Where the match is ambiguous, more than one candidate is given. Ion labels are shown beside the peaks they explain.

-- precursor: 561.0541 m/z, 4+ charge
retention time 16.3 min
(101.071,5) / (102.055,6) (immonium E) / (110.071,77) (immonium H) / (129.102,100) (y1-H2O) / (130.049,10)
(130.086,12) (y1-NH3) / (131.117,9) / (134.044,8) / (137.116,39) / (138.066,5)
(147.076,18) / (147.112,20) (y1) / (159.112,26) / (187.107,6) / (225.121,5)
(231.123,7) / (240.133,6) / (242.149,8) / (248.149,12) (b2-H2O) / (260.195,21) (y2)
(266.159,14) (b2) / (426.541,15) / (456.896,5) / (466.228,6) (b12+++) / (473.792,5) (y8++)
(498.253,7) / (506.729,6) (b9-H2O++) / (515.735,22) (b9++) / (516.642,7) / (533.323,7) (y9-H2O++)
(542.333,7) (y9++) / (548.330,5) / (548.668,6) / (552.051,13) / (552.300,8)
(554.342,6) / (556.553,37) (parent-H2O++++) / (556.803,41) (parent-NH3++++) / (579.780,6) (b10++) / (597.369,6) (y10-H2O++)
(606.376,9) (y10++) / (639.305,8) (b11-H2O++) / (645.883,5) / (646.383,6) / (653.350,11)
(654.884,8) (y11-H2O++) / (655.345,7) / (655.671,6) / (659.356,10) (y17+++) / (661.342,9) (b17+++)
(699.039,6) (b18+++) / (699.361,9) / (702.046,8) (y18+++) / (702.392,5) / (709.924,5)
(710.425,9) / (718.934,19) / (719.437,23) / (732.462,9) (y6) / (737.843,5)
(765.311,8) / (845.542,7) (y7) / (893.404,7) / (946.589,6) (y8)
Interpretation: HKYSGREGDKHTLSKKELK, 0.99
PTMs: none
Molecular formula: C97H161N31O30
Theoretical neutral mass: 2240.2026 Da
Protein: Protein S100-A6 (S100A6, P06703)
Species: Homo sapiens
Neutral mass: 2240.187 Da
Stretches of unproven order: Y3-D9, S14-E17

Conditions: The sample was sourced from Homo sapiens. SILAC-labelled cell lysates mixed, limited proteolysis with proteinase K followed by trypsin (double digestion) or trypsin only (single digestion); bottom-up LC-MS/MS on a Q Exactive, three technical injections per biological replicate. Recorded for this sample: material: cell lysate; method: SILAC, Q Exactive; silac pair: MCF-10A vs MCF-7. Fragmentation | HCD.